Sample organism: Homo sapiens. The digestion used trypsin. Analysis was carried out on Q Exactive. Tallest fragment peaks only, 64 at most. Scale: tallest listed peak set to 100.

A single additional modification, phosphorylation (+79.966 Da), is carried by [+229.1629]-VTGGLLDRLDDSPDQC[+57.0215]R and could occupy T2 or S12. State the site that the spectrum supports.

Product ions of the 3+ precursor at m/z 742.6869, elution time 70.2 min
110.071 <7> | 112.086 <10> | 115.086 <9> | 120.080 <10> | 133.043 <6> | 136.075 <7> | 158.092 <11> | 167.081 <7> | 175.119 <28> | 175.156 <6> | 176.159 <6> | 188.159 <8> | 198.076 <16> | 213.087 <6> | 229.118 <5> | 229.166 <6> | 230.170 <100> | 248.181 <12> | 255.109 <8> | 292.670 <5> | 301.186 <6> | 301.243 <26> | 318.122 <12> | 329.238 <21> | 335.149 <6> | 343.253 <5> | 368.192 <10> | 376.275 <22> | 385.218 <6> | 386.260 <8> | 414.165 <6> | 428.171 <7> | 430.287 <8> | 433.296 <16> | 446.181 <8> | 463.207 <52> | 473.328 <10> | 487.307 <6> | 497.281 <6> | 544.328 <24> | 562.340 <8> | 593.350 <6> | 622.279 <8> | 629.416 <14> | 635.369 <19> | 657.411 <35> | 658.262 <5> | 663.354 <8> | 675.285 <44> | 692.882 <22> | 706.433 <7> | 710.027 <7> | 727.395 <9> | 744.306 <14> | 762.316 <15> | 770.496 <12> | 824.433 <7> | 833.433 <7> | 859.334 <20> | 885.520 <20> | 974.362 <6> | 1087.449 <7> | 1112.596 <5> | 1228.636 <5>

Modification at S12 explains b4 at 544.328, b5 at 657.411 and b11^2+ at 692.882; modification at T2 does not. The site is S12: [+229.1629]-VTGGLLDRLDDS[+79.9663]PDQC[+57.0215]R.

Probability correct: 99%
What each peak is: 112.086 (immonium R-17), 133.043 (immonium C(cam)), 158.092 (y1-17), 175.119 (y1), 213.087 (int(PD)), 229.118 (int(LD)), 230.170 (whole tag), 301.243 (a1), 318.122 (y2-17), 329.238 (b1), 335.149 (y2), 385.218 (int(LDR)), 430.287 (b2), 446.181 (y3-17), 463.207 (y3), 487.307 (b3), 544.328 (b4), 622.279 (y10-98^2+), 629.416 (a5), 635.369 (b10^2+), 657.411 (b5), 658.262 (y5-17), 675.285 (y5), 692.882 (b11^2+), 710.027 (prec-98^3+), 727.395 (b12-98^2+), 744.306 (y6-98), 770.496 (b6), 833.433 (b14-98^2+), 859.334 (y7-98), 885.520 (b7), 974.362 (y8-98), 1087.449 (y9-98)